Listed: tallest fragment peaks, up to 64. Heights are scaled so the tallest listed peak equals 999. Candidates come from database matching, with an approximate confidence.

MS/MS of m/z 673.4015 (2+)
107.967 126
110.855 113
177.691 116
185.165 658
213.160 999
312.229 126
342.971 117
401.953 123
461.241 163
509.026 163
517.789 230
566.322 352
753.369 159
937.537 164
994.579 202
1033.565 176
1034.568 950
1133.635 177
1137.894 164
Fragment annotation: y9+ = 937.537 | y10+ +P = 1034.568 | y10++ = 517.789 | y11+ +V = 1133.635 | b2+ +VL = 213.160 | b3+ +V = 312.229 | a2+ = 185.165
What it could be:
1. VLVPLAAPSMSVR(+6.02)	0.55

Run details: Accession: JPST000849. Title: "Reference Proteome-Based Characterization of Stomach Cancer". Species sampled: Homo sapiens. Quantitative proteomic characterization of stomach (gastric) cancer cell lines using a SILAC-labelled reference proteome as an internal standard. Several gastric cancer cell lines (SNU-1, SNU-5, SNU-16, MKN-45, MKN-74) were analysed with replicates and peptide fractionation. The sample: strain: MKN-45; material: cells; health: stomach cancer; fraction: fraction 7. Digestion enzyme: trypsin. Precursors were fragmented using HCD; instrument: Q Exactive.